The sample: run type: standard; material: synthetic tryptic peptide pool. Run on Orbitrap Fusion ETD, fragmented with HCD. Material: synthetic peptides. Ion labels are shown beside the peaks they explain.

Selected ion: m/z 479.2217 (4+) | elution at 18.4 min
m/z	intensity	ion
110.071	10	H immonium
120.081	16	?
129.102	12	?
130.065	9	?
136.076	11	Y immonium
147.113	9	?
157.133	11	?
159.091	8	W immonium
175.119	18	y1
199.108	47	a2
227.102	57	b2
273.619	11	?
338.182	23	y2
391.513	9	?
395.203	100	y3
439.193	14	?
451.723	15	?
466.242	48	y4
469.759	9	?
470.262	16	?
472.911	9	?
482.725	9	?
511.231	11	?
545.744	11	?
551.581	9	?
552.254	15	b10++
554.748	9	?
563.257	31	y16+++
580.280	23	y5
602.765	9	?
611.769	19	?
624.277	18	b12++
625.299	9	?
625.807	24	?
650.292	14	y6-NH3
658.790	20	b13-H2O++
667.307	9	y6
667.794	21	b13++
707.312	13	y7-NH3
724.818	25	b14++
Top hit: PEPDARHGWGSGSNAGYR, 0.99
Monoisotopic mass: 1912.8565 Da
Error: +0.6 ppm
Share of listed intensity explained: 67%
Cleavages seen: 8 of 17
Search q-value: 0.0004
Precursor neutral mass: 1912.858 Da
Peptide ends: one end was not made by the enzyme
Residues the ladder does not order: P1-E2, P3-G10, S11-G12